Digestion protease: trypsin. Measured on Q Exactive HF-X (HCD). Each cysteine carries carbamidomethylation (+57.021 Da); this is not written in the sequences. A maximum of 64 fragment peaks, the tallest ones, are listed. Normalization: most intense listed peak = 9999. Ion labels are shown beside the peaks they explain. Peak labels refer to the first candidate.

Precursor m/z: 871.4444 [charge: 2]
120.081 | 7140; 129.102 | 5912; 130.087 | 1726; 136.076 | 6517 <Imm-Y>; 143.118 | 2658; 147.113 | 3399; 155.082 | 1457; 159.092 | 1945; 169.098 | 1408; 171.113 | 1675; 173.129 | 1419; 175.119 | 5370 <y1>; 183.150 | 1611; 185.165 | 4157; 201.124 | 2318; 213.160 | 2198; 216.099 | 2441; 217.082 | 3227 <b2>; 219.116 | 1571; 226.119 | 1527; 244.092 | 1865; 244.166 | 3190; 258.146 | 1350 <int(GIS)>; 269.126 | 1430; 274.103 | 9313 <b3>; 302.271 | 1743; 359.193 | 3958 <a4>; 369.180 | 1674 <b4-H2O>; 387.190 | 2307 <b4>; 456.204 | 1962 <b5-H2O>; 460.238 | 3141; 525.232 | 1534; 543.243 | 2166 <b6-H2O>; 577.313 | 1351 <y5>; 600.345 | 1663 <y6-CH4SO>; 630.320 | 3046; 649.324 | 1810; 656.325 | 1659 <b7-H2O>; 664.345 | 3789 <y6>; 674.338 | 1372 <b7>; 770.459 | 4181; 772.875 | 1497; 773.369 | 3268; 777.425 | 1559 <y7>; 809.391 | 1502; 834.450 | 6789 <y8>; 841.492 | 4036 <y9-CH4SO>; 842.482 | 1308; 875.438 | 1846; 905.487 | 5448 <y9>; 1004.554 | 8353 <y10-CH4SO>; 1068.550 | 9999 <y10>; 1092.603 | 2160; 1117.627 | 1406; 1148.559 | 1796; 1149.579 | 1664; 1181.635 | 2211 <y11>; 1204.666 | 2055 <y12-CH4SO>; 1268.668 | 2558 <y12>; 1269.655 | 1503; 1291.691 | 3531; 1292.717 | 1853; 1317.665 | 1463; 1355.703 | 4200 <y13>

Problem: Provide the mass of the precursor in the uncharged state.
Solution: M = (m/z − 1.00728) × 2 = 1740.874 Da.

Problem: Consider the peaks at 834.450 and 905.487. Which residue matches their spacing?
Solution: The gap equals 71.037 and corresponds to alanine (A), which has a residue mass of 71.037.

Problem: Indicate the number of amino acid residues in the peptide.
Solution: A total of 17 residues.

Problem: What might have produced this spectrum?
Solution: SEGISSIYAGLSAAIM[Oxidation]R
Confidence: confident, 99%

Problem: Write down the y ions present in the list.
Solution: y1, y5, y6, y7, y8, y9, y10, y11, y12 and y13.